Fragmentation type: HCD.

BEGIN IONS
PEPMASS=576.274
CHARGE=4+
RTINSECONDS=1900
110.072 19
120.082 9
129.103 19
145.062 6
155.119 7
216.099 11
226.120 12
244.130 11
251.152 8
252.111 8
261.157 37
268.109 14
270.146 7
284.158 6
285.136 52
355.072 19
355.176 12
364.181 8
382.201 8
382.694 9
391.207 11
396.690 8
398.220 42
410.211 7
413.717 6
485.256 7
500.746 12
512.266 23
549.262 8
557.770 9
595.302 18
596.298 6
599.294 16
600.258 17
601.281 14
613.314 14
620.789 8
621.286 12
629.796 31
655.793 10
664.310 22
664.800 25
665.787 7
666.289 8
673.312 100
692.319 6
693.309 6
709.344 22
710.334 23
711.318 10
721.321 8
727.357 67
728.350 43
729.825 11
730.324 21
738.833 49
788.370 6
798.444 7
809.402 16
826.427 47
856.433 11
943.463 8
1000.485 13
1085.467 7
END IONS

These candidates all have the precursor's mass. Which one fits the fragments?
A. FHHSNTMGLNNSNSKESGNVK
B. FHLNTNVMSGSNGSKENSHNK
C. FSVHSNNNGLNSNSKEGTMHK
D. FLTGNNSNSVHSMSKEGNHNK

B

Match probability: 99%
Peak assignments: 673.31 is y13++, 727.36 is b6, 285.14 is b2, 738.83 is y14++, 826.43 is b7, 398.22 is b3, 261.16 is y2, 629.80 is y12++, 664.80 is y13-NH3++, 710.33 is b6-NH3, 512.27 is b4, 664.31 is y13-H2O++, 709.34 is b6-H2O, 730.32 is y14-NH3++, 129.10 is y1-H2O, 110.07 is immonium H, 595.30 is b5-H2O, 809.40 is b7-NH3, 599.29 is y5, 613.31 is b5, 601.28 is y11++, 1000.49 is y9, 355.18 is b6-H2O++, 500.75 is y9++, 621.29 is y12-NH3++, 856.43 is y7, 244.13 is y2-NH3, 216.10 is NT internal, 729.83 is y14-H2O++, 711.32 is y6-NH3, 120.08 is immonium F, 557.77 is y10++, 620.79 is y12-H2O++, 943.46 is y8, 549.26 is y10-NH3++, 251.15 is HL internal, 364.18 is b6++, 252.11 is HN internal, 145.06 is SG internal, 788.37 is y15++, 413.72 is b7++